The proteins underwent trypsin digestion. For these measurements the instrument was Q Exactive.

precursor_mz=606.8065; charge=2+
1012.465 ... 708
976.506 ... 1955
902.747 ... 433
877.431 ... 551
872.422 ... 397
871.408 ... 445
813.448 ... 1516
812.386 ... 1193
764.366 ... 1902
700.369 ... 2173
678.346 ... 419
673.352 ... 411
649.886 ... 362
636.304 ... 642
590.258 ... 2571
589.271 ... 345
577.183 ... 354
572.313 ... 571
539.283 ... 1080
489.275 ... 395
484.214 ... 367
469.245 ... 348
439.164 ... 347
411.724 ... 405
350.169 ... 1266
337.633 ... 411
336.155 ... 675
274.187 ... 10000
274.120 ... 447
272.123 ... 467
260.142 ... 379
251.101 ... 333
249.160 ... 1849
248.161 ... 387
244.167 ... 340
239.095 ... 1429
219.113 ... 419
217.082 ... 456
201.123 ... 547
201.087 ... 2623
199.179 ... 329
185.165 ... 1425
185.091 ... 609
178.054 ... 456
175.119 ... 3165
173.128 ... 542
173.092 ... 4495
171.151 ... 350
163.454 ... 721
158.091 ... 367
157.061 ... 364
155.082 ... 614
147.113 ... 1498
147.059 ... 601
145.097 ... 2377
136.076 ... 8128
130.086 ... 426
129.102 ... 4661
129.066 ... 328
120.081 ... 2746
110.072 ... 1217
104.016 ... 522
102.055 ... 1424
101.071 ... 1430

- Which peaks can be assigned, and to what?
  imm(Q)	101.071
imm(Y)	136.076
a2	145.097
b2-H2O	155.082
y1-NH3	158.091
b2	173.092
y1	175.119
b3	336.155
y4	489.275
y5-CH4SO	572.313
y5	636.304
y6-CH4SO	700.369
y6	764.366

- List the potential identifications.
  TAYLQM(+15.99)NSLR
Reliability: very high, 99%

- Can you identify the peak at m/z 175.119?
  m/z 175.119, ion y1, the last residue (R), charge 1+.

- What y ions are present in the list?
  y1, y4, y5 and y6.

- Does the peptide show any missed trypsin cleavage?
  None present.

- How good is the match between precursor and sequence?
  Since the calculated m/z is 606.8057, the error works out to +1.3 ppm.